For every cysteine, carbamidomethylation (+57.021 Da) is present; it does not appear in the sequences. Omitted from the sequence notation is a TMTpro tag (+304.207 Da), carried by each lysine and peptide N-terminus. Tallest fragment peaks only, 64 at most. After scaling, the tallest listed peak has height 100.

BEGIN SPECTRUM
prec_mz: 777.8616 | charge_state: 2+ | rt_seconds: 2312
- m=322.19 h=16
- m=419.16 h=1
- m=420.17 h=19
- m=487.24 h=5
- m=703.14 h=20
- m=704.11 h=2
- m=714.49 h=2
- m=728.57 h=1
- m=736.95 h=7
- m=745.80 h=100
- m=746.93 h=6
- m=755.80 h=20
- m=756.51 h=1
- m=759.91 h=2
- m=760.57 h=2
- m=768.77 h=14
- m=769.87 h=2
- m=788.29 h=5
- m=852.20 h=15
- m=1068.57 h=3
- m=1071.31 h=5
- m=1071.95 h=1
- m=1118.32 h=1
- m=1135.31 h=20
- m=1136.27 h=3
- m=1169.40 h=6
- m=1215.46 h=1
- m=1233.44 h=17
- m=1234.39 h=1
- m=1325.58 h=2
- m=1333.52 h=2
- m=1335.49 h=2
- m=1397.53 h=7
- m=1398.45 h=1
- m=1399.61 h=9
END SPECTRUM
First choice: N(+0.98)GLM(+15.99)DHEDFR (confidence 0.98)
Molecular formula: C59[13C]7H100N16[15N]2O23S
Mass error: -1.2 ppm
Share of listed intensity explained: 39%
Protein match: Alpha-actinin-2 (ACTN2, P35609)
Protein's organism: Homo sapiens
Measured neutral mass: 1553.709 Da
Assigned peaks: y2 322.19; b1 420.17; y5 703.14; y5 M+1 704.11; precursor-H2O++ 768.77; b5 852.20; y9 1135.31; y9 M+1 1136.27; b8 1233.44; b8 M+1 1234.39

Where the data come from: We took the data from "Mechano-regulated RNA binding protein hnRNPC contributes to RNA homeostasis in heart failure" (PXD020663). The biological material was derived from Homo sapiens. The study asks how extracellular matrix remodelling in heart failure changes the RNA-binding protein hnRNPC, its localisation to the sarcomeric Z-disk, and alternative splicing. The proteomics part uses hnRNPC immunoprecipitation and TMT-labelled quantitative proteomics. Protease for the digest: trypsin. Precursors were fragmented using CID; instrument: Orbitrap Fusion Lumos. Expect fragment mass errors of up to 0.5 m/z.